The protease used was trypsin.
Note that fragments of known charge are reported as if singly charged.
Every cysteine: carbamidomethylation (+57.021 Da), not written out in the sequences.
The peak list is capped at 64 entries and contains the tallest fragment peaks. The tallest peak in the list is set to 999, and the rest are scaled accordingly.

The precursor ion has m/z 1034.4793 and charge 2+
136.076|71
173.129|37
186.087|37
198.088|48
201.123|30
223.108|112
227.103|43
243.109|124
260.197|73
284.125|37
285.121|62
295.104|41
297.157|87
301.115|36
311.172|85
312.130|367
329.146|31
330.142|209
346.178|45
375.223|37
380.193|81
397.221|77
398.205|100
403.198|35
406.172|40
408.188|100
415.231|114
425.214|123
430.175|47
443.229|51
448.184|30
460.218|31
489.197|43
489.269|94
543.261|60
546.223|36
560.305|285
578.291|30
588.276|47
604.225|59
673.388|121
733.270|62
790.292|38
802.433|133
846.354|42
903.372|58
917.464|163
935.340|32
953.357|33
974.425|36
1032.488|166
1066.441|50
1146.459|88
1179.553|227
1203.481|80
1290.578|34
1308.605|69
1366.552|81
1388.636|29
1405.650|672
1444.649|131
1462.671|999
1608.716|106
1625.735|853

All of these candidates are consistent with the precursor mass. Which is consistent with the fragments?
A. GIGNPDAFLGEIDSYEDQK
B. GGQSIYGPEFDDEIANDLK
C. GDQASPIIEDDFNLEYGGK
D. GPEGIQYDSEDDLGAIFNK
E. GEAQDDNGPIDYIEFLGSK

It is B, GGQSIYGPEFDDEIANDLK. Compare the matched b and y ions: 0 for A, 16 for B, 1 for C, 1 for D and 0 for E.

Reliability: almost certain, 99%
Ion assignments: 260.20 (y2), 375.22 (y3), 489.27 (y4), 560.31 (y5), 673.39 (y6), 802.43 (y7), 917.46 (y8), 1032.49 (y9), 1179.55 (y10), 1308.61 (y11), 1405.65 (y12), 1462.67 (y13), 1625.74 (y14), 243.11 (b3), 330.14 (b4), 443.23 (b5), 1290.58 (y11-H2O), 1388.64 (y12-NH3), 1444.65 (y13-H2O), 1608.72 (y14-NH3), 312.13 (b4-H2O), 425.21 (b5-H2O), 588.28 (b6-H2O), 415.23 (a5), 173.13 (internal SI-CO), 186.09 (internal GQ), 201.12 (internal SI), 227.10 (internal PE), 284.13 (internal GPE), 301.12 (internal AND), 489.20 (internal PEFD), 604.23 (internal PEFDD), 733.27 (internal PEFDDE), 136.08 (Y immonium)